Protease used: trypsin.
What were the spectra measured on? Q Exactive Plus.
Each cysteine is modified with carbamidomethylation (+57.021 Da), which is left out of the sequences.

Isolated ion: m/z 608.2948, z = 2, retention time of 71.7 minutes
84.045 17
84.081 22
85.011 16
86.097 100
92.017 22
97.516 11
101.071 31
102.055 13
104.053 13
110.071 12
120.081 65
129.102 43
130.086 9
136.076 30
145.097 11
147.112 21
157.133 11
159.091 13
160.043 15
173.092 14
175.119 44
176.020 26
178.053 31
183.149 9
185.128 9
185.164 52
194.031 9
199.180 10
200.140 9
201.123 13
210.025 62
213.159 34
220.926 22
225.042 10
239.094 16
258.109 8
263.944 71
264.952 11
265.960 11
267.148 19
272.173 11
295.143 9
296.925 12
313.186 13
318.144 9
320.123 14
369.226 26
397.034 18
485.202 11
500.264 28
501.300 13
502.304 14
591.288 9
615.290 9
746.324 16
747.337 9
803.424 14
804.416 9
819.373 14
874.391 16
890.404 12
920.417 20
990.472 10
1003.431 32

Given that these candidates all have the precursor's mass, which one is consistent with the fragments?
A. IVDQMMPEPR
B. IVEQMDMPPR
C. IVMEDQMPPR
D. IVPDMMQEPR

B, i.e. IVEQMDMPPR.

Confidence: high, 99%
Peak identities:
ion	m/z
Imm-E-H2O	84.045
Imm-L/I	86.097
Imm-Q	101.071
Imm-E	102.055
Imm-M	104.053
y1	175.119
a2	185.164
b2	213.159
y2	272.173
y3	369.226
y4	500.264
y5	615.290
y7	874.391
y8	1003.431